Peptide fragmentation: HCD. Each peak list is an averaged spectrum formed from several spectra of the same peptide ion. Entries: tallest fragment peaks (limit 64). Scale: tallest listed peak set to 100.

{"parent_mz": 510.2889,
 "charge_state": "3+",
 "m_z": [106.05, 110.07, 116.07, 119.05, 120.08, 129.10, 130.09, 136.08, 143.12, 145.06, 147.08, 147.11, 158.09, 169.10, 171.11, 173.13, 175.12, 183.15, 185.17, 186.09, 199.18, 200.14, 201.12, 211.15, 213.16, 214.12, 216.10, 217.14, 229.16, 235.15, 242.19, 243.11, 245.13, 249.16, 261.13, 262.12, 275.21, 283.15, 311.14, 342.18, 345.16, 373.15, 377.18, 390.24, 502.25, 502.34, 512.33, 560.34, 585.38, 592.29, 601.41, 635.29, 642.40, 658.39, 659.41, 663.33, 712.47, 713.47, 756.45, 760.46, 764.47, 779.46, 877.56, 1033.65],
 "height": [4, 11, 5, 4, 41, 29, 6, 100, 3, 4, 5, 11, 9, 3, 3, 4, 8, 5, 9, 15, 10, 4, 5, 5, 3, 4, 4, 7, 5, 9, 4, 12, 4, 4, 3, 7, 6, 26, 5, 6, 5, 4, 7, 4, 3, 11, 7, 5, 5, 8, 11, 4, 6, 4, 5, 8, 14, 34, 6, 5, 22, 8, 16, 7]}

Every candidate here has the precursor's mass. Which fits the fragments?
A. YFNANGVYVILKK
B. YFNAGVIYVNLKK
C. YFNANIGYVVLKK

(B)

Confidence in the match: confident
Annotation:
- Imm-Y, 136.08
- Imm-F, 120.08
- y1-H2O, 129.10
- a2, 283.15
- y6, 764.47
- y7, 877.56
- int(NA), 186.09
- int(NAG), 243.11
- y4, 502.34
- y1, 147.11
- y5, 601.41
- int(NA-CO), 158.09
- int(VI-CO), 185.17
- int(FN), 262.12
- int(YVN), 377.18
- y9, 1033.65
- y1-NH3, 130.09
- int(NAGV), 342.18
- y2, 275.21
- b2, 311.14
- int(VN), 214.12
- b6-NH3, 635.29
- int(LK), 242.19
- int(VI), 213.16